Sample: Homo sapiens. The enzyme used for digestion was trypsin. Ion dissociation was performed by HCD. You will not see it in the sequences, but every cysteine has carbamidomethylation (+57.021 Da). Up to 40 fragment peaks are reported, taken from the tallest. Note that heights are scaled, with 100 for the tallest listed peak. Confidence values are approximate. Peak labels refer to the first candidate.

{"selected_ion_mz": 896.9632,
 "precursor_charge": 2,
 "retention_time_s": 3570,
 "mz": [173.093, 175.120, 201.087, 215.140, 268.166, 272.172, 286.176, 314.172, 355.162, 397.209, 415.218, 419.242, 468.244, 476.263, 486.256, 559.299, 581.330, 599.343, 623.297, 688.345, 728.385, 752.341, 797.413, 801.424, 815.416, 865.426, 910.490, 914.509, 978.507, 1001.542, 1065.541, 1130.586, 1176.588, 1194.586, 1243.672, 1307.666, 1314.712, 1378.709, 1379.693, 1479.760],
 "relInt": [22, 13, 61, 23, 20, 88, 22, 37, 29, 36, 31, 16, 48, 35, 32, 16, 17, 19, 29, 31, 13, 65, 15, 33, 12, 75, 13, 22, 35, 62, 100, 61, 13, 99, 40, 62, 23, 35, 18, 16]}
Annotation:
- 175.12: y1 +R
- 272.17: y2 +P
- 419.24: y3 +F
- 476.26: y4 +G
- 623.30: y5 +M(+15.99)
- 752.34: y6 +E
- 865.43: y7 +I
- 978.51: y8 +L
- 1065.54: y9 +S
- 1194.59: y10 +E
- 1307.67: y11 +L
- 1378.71: y12 +A
- 1479.76: y13 +T
- 201.09: b2 +AE
- 314.17: b3 +L
- 415.22: b4 +T
- 486.26: b5 +A
- 599.34: b6 +L
- 728.39: b7 +E
- 815.42: b8 +S
- 559.30: y5-CH4SO
- 688.35: y6-CH4SO
- 801.42: y7-CH4SO
- 914.51: y8-CH4SO
- 1001.54: y9-CH4SO
- 1130.59: y10-CH4SO
- 1243.67: y11-CH4SO
- 1314.71: y12-CH4SO
- 397.21: b4-H2O
- 468.24: b5-H2O
- 581.33: b6-H2O
- 797.41: b8-H2O
- 910.49: b9-H2O
- 173.09: a2
- 286.18: a3
- 215.14: int LT
ID: AELTALESLIEM(+15.99)GFPR (confidence 99%)
Error: +2.3 ppm
Matched intensity: 94%
Cleavages seen: 14 of 15
Order not fixed by the main ion series: A1-E2